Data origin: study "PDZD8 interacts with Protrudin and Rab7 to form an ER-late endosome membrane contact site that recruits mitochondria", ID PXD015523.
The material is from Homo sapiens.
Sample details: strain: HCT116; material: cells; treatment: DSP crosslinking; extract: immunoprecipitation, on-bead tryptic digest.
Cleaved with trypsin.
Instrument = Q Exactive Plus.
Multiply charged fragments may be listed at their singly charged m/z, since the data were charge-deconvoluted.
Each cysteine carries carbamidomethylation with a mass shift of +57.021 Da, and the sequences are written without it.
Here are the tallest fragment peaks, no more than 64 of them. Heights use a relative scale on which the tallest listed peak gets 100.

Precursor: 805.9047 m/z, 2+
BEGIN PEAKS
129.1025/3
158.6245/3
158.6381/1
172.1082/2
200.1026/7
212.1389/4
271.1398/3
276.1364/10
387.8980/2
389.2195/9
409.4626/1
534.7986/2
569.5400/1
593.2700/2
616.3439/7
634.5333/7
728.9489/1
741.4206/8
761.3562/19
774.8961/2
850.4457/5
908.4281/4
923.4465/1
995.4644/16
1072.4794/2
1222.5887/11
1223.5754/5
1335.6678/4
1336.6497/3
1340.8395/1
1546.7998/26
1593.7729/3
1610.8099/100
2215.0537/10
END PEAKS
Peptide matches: {"M(+15.99)KLNISFPATGCQK": "almost certain"}
Precursor error: -0.5 ppm
Intensity explained: 34%
Bonds covered: 7 of 13
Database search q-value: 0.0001
Source protein: Small ribosomal subunit protein eS6 (RPS6, P62753)
Position in protein: 1-14
Neutral mass: 1609.795 Da
Order not shown by the fragments: M1-K2, N4-I5, P8-A9, T10-C12, Q13-K14
Peaks accounted for: {"y1-H2O+": 129.1025, "b2-CH4SO+": 212.1389, "b2+": 276.1364, "b3+": 389.2195, "y5+": 593.2700, "b5+": 616.3439, "y7+": 761.3562, "b7+": 850.4457, "y8+": 908.4281, "y9+": 995.4644, "y11+": 1222.5887, "y12+": 1335.6678, "b12+": 1336.6497}